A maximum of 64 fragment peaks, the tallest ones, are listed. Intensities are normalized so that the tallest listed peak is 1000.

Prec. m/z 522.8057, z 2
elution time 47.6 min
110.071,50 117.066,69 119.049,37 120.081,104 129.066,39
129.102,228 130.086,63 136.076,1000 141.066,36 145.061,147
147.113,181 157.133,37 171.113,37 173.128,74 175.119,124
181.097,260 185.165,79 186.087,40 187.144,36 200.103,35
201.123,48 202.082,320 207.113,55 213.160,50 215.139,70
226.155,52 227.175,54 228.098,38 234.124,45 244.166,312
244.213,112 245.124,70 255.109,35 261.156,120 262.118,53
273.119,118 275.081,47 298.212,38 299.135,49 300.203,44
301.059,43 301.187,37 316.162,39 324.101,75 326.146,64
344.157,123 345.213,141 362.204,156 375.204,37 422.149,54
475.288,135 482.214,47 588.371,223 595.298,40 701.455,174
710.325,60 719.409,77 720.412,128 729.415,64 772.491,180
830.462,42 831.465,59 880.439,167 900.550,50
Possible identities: {"SGGAAILLTNK": 0.99}
Modifications: none | Mass error: -0.6 ppm | Explained intensity: 39% | Backbone bonds with an ion: 9 of 10 | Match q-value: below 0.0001 | Source protein: 3-ketoacyl-CoA synthase (EHI_112870, C4M9M6) | Organism: Entamoeba histolytica | Order not fixed by the main ion series: S1-G2
Fragment ions: {"202.082": "b3+", "129.102": "y1-H2O+", "588.371": "y5+", "147.113": "y1+", "772.491": "y7+", "701.455": "y6+", "362.204": "y3+", "145.061": "b2+", "475.288": "y4+", "344.157": "b5+", "261.156": "y2+", "273.119": "b4+", "245.124": "a4+", "117.066": "a2+", "326.146": "b5-H2O+", "130.086": "y1-NH3+", "900.550": "y9+", "186.087": "int. GGA", "316.162": "a5+", "298.212": "int. AIL", "200.103": "int. GAA", "255.109": "b4-H2O+"}

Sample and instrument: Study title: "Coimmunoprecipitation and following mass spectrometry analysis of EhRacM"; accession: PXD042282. Derived from Entamoeba histolytica HM-1:IMSS. Proteins were subjected to digestion with trypsin. Acquisition instrument: Orbitrap Fusion Lumos.